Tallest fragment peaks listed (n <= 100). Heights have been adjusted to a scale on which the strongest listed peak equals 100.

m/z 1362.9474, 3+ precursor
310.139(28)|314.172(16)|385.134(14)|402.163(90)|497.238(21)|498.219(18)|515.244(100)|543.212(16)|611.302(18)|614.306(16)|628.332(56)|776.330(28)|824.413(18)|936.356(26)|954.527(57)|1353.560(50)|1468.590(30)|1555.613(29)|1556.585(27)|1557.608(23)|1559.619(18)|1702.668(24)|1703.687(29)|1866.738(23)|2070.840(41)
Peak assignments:
310.139 y2
314.172 internal-AEI
385.134 b4-NH3
402.163 b4
497.238 b5-H2O
498.219 b5-NH3
515.244 b5
611.302 b6-NH3
628.332 b6
776.330 y6
824.413 b8-NH3
936.356 y7
954.527 b9
1353.560 y11
1468.590 y12
1555.613 y13
1702.668 y14
Call: SNAEIIVNLC[+57.0215]VAATSTTNSAGFYFSDGNFVC[+57.0215]HQSNYQ - 90%
Modified residues: carbamidomethylation on C10 and carbamidomethylation on C31; Elemental formula: C176H260N48O61S2; Calculated mass: 4085.8160 Da; Precursor mass error: +1.1 ppm; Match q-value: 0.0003; Species: Myxococcus xanthus; Neutral mass: 4085.820 Da

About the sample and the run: This sample is of Myxococcus xanthus DK 1622 origin. Sample conditions: strain: DK1622 derivative. Protease: trypsin. Mass spectrometer: Q Exactive.